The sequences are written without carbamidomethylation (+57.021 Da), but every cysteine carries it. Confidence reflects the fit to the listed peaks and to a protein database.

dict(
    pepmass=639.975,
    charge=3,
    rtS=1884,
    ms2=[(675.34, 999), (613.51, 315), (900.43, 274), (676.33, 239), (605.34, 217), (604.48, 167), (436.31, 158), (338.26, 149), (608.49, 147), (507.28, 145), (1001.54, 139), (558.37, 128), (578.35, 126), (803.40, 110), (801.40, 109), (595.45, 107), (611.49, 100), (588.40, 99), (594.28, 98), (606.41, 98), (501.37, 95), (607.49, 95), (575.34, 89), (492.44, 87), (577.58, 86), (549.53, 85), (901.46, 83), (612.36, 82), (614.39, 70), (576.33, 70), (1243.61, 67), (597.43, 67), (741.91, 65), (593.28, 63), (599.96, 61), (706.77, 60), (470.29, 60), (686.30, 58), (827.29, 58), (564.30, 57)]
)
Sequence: ARLESEDVTNQPAATCR
Conf.: 99%
Mods: only the fixed ones | Chemical formula: C76H128N26O30S | Matched intensity: 63% | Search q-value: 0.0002 | Species: Trypanosoma cruzi | Precursor neutral mass: 1916.903 Da | Order taken from the database: A1-E4, S5-E6, T15-R17
Peak assignments:
436.31	y(3)
507.28	y(4)
578.35	y(5)
675.34	y(6)
338.26	y(6)²⁺
803.40	y(7)
470.29	b(4)
686.30	b(6)
801.40	b(7)
900.43	b(8)
1001.54	b(9)
558.37	b(10)²⁺
1243.61	b(11)
741.91	b(14)²⁺
492.44	b(9)-H2O²⁺
549.53	b(10)-H2O²⁺
613.51	b(11)-H2O²⁺
676.33	y(6)+i
901.46	b(8)+i

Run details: The sample was sourced from Trypanosoma cruzi Dm28c. The study looks for protein interactors of the mRNA export factors TcSub2 and TceIF4AIII in Trypanosoma cruzi, to find new parts of the trypanosome mRNA maturation and export machinery. Each bait purification is paired with a wild-type control purification. Sample details: strain: Dm28c; genotype: wild type. Digestion was done with trypsin. Spectrometer: LTQ Orbitrap XL ETD. Low-resolution MS/MS; allow 0.5 m/z on fragment masses.